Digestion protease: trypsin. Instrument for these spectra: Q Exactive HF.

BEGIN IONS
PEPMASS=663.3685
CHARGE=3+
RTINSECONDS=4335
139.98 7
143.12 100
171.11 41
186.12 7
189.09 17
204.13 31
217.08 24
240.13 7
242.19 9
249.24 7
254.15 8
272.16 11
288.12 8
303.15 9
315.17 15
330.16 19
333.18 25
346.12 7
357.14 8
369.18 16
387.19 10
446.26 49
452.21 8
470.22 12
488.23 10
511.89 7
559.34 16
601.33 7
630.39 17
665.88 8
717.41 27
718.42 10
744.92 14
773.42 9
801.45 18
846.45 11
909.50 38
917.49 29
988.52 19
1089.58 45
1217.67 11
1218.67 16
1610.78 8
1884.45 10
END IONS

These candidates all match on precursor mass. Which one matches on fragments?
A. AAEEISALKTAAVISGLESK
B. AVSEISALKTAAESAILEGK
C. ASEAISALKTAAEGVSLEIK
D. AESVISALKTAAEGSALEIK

B
Compare the matched b and y ions: 0 for A, 17 for B, 1 for C and 11 for D.

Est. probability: 0.99
Fragment assignments:
204.13: y2
333.18: y3
446.26: y4
559.34: y5
630.39: y6
717.41: y7
846.45: y8
917.49: y9
988.52: y10
1089.58: y11
1217.67: y12
665.88: y13^2
744.92: y15^2
801.45: y16^2
909.50: y18^2
171.11: b2
387.19: b4
186.12: y2-H2O
315.17: y3-H2O
240.13: b3-H2O
369.18: b4-H2O
143.12: a2
189.09: internal SE-CO
217.08: internal SE
242.19: internal LK
254.15: internal ISA-H2O
272.16: internal ISA
288.12: internal AES
330.16: internal SEI
1218.67: y12 M+1